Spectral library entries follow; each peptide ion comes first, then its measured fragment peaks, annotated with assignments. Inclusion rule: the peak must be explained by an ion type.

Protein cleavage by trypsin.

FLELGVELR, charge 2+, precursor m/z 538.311
m/z:102.055 | i:3 | ion:imm E
m/z:120.081 | i:67 | ion:imm F
m/z:175.118 | i:11 | ion:y(1)+
m/z:215.139 | i:7 | ion:internal LE-CO
m/z:225.124 | i:1 | ion:internal LE-H2O
m/z:233.165 | i:65 | ion:a(2)+
m/z:243.136 | i:8 | ion:internal LE
m/z:261.160 | i:27 | ion:b(2)+
m/z:271.177 | i:3 | ion:y(2)-NH3+
m/z:288.203 | i:13 | ion:y(2)+
m/z:390.202 | i:10 | ion:b(3)+
m/z:516.316 | i:5 | ion:y(4)+
m/z:573.336 | i:50 | ion:y(5)+
m/z:686.419 | i:50 | ion:y(6)+
m/z:797.451 | i:12 | ion:y(7)-H2O+
m/z:815.462 | i:100 | ion:y(7)+
m/z:928.546 | i:13 | ion:y(8)+
Confidence in the match: 0.99

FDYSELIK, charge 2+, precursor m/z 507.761
m/z:120.080 | i:100 | ion:imm F
m/z:129.101 | i:16 | ion:y(1)-H2O+
m/z:130.084 | i:7 | ion:y(1)-NH3+
m/z:136.076 | i:17 | ion:imm Y
m/z:147.113 | i:16 | ion:y(1)+
m/z:223.107 | i:3 | ion:internal YS-CO
m/z:235.108 | i:20 | ion:a(2)+
m/z:251.102 | i:3 | ion:internal YS
m/z:260.195 | i:8 | ion:y(2)+
m/z:263.100 | i:11 | ion:b(2)+
m/z:279.098 | i:2 | ion:internal DY
m/z:330.166 | i:8 | ion:internal SEL
m/z:362.134 | i:4 | ion:internal YSE-H2O
m/z:373.279 | i:5 | ion:y(3)+
m/z:380.145 | i:7 | ion:internal YSE
m/z:493.226 | i:7 | ion:internal YSEL
m/z:502.324 | i:3 | ion:y(4)+
m/z:589.353 | i:12 | ion:y(5)+
m/z:752.418 | i:25 | ion:y(6)+
m/z:849.439 | i:3 | ion:y(7)-H2O+
m/z:867.446 | i:26 | ion:y(7)+
Confidence in the match: 0.99